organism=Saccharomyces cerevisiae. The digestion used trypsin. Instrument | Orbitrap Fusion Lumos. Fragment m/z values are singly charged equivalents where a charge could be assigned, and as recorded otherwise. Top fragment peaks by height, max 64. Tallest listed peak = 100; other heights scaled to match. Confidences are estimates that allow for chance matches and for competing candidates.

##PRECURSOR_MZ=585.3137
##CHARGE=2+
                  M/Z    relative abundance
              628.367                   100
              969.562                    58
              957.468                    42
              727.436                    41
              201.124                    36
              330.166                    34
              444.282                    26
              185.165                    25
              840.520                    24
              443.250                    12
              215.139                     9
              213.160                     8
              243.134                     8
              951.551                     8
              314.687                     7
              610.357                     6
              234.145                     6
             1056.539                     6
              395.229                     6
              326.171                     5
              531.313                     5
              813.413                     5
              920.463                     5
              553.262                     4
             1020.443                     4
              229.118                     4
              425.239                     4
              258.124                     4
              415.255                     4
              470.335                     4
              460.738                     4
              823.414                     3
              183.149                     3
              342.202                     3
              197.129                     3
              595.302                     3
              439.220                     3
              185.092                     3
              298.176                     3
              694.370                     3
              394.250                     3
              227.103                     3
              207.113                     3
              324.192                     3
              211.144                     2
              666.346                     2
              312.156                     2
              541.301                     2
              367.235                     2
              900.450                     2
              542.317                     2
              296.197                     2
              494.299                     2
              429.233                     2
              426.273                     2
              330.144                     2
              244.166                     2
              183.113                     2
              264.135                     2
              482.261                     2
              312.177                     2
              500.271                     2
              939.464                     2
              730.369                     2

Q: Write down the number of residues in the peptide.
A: Residues: 10.

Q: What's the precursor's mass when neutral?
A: Take the m/z, subtract 1.00728, multiply what remains by 2, and you get 1168.613 Da.

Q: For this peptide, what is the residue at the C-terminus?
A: Residue: lysine (K).

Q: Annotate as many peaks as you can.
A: 957.468 is y8, 185.165 is a2, 213.160 is b2, 1056.539 is y9, 813.413 is y6, 553.262 is y4, 439.220 is y3, 666.346 is y5, 900.450 is y7, 939.464 is y8-H2O

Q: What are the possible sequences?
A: LVGSFINYEK (confident)

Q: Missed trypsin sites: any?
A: None.

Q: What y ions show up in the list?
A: y3, y4, y5, y6, y7, y8 and y9.

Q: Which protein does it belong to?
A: AP-1 complex subunit gamma-1 (APL4, Q12028), residues 462 to 471.